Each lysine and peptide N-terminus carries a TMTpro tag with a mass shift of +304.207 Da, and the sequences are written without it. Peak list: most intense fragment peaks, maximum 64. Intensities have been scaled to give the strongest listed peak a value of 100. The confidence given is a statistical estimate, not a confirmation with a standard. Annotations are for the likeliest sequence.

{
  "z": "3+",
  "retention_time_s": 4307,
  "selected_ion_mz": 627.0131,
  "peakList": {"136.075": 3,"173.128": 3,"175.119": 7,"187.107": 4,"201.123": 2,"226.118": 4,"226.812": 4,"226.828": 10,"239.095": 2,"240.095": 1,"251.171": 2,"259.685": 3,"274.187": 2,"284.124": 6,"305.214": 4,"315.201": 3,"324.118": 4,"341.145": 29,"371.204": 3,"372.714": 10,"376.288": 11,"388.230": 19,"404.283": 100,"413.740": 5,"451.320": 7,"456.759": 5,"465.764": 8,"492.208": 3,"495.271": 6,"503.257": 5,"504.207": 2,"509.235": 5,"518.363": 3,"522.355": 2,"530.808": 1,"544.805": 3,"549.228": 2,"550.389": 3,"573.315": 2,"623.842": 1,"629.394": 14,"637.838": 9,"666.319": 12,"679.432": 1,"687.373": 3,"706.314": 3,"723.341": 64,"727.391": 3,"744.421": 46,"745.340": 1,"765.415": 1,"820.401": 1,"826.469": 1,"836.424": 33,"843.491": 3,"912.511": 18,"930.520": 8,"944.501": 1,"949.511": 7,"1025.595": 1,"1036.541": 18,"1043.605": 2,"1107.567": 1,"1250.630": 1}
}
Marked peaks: 136.075 immonium Y; 173.128 int SL-CO; 175.119 y_1; 187.107 int VS; 201.123 int SL; 226.118 int PQ; 274.187 y_2; 305.214 whole tag; 341.145 int PQD; 371.204 y_3-NH3; 376.288 a_1; 388.230 y_3; 404.283 b_1; 492.208 int YDNV; 503.257 y_4; 629.394 b_3; 666.319 y_5; 706.314 y_6-NH3; 723.341 y_6; 727.391 b_4-NH3; 744.421 b_4; 826.469 b_5-NH3; 836.424 y_7; 843.491 b_5; 912.511 b_6-H2O; 930.520 b_6; 949.511 y_8; 1025.595 b_7-H2O; 1036.541 y_9; 1043.605 b_7; 1250.630 y_11
Candidate sequences:
1. VPQDVSLIGYDNVR - very high
Molecular formula: C77[13C]7H136N20[15N]2O26
Monoisotopic mass: 1878.0172 Da
Intensity explained: 78%
Measured neutral mass: 1878.017 Da

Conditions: The protease here was trypsin. MS used: Orbitrap Fusion Lumos.